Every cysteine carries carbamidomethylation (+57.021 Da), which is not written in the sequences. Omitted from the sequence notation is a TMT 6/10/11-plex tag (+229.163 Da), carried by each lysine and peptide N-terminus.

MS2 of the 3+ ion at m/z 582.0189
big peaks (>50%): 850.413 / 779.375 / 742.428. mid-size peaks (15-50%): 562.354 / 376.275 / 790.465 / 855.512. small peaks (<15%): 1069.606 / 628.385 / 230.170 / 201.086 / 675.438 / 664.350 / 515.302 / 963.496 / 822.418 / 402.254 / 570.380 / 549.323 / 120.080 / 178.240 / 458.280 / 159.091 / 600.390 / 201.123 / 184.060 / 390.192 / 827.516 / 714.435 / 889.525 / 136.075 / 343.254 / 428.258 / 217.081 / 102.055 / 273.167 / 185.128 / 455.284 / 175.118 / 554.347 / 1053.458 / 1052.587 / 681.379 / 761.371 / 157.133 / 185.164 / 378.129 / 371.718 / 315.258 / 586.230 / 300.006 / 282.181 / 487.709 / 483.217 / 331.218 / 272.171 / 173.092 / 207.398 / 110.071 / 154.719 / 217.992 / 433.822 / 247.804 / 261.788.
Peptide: LDGLNLVDIWK (prob. 0.99)
Chemical formula: C76[13C]8H136N16[15N]2O21 | Calculated mass: 1743.0337 Da | Error: +0.7 ppm | Explained intensity: 45% | Backbone bonds with an ion: 10 of 10 | Species: Felis catus
Marked peaks: b(5) at 742.428, y(2) at 562.354, y(1) at 376.275, y(4) at 790.465, b(6) at 855.512, b(8) at 1069.606, b(4) at 628.385, intact tag at 230.170, y(3) at 675.438, b(3) at 515.302, b(2) at 458.280, immonium W at 159.091, a(4) at 600.390, a(6) at 827.516, a(5) at 714.435, y(5) at 889.525, b(1) at 343.254, y(2)-NH3++ at 273.167, b(8)-NH3 at 1052.587, a(1) at 315.258

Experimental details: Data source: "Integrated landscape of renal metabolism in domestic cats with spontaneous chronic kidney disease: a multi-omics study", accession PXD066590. The biological material was derived from Felis catus. The digest was prepared with trypsin. Acquisition instrument: Orbitrap Fusion Lumos.